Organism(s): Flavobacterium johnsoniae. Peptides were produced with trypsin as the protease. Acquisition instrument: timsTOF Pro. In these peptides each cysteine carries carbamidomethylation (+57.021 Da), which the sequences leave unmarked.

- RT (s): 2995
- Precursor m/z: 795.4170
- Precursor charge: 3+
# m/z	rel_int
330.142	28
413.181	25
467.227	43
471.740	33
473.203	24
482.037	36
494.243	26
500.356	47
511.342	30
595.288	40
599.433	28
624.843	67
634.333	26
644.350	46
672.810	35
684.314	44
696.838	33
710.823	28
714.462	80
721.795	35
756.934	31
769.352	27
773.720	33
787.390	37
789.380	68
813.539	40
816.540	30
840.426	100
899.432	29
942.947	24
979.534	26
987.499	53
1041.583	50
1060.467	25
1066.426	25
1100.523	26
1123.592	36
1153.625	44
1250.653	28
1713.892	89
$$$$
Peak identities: y4+ (500.356); y5+ (599.433); y11-NH3++ (634.333); y6+ (714.462); y7+ (813.539); b8+ (840.426); b9+ (987.499); y10-NH3+ (1153.625)
Candidate sequences: {"VAQEQVANFINENNVDVILVR": 0.90}
Mods: none | Molecular formula: C104H170N30O34 | Calculated monoisotopic mass: 2383.2496 Da | Precursor mass error: -8.5 ppm | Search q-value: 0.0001 | Stretches of unproven order: V1-N8, I10-N14, I18-R21